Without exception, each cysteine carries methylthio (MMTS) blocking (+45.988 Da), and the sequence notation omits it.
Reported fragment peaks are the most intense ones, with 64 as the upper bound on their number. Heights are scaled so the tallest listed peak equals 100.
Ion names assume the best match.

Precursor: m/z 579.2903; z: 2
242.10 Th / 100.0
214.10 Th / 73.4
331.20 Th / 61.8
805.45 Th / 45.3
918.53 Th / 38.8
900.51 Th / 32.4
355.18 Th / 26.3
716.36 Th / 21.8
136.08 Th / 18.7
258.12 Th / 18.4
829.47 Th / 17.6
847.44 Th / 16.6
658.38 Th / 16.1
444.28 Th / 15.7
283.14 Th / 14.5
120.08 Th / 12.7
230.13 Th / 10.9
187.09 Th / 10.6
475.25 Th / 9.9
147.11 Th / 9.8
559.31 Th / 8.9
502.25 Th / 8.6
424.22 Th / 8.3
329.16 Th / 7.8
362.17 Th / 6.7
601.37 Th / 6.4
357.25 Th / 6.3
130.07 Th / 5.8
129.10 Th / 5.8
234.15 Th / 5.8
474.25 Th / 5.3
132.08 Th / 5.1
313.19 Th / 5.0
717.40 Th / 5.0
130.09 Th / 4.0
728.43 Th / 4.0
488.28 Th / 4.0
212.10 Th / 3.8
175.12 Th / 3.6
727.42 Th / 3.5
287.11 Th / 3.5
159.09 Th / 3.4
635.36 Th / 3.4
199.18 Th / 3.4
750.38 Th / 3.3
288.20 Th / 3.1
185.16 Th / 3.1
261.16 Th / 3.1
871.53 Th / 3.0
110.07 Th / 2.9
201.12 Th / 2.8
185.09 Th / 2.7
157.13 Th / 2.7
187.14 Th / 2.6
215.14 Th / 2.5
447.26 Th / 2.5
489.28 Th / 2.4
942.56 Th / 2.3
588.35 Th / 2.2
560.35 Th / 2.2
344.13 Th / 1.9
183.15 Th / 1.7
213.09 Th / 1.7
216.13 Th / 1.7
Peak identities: [(147.11, "y1+"), (357.25, "y3+"), (635.36, "y5+"), (750.38, "y6+"), (847.44, "y7+"), (424.22, "y7++"), (129.10, "y1-H2O+"), (130.09, "y1-NH3+"), (283.14, "a2+"), (120.08, "immonium F"), (136.08, "immonium Y")]
Likeliest peptide: YFPDMFPIK 90%
Chemical formula: C58H80N10O13S; Calculated monoisotopic mass: 1156.5627 Da; Error: +2.9 ppm; Share of listed intensity explained: 14%; Bond coverage: 5 of 8; Neutral mass: 1156.566 Da
Apparently also in the isolation window: AWALDIAELR (2+), giving y1+ 175.12, b2+ 258.12, y2+ 288.20, b3+ 329.16, y4+ 488.28, y7+ 829.47, y8+ 900.51

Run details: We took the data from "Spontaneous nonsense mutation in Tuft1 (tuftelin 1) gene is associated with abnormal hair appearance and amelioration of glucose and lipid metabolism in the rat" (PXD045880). Taxonomy: Rattus norvegicus. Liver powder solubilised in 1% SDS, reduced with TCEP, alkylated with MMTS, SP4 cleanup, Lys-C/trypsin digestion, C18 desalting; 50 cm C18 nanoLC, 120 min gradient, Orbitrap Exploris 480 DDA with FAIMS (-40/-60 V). Recorded for this sample: strain: BXH6 recombinant inbred; material: liver; genotype: Tuft1 nonsense mutant. Enzyme used for proteolysis: trypsin. How were the spectra acquired? On Orbitrap Exploris 480, using HCD.